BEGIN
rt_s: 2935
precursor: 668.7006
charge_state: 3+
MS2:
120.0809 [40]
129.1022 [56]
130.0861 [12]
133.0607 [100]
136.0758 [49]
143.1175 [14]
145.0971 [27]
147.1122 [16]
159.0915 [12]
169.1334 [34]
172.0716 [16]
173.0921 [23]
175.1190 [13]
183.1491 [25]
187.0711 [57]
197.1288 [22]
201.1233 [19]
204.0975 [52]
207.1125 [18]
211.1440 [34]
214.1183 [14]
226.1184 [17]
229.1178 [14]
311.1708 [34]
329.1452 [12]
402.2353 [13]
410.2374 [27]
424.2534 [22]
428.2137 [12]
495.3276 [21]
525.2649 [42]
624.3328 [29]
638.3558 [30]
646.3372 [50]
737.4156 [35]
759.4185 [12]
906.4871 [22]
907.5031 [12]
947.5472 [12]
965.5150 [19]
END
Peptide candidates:
* IPVNVDVPIKGNNVANGVAN - 90%
Modifications: none
Elemental formula: C87H146N26O28
Mass error: -0.0 ppm
Bonds covered: 7 of 19
Measured neutral mass: 2003.080 Da
Cleavage: one end was not made by the enzyme
Fragment annotation: 133.0607 = y1, 183.1491 = a2, 187.0711 = y2-NH3, 204.0975 = y2, 211.1440 = b2, 311.1708 = internal-PVN, 329.1452 = internal-NVD, 410.2374 = internal-PVNV, 424.2534 = b4, 428.2137 = internal-VNVD, 525.2649 = internal-PVNVD, 624.3328 = internal-PVNVDV, 638.3558 = b6, 737.4156 = b7, 947.5472 = b9

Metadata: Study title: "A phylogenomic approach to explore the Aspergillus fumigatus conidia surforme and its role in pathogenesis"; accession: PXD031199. Trypsin shaving of the conidial surface of four Aspergillus species (A. fumigatus, A. fischeri, A. oerlinghausenensis, A. lentulus) in resting and swollen (4 h germinated) conidia. The aim is to find surface proteins unique to A. fumigatus. Three biological replicates per species. Experimental condition: material: conidial surface peptides (trypsin shaving); medium: potato dextrose agar. Proteolysis was carried out with trypsin. Instrument | Q Exactive HF.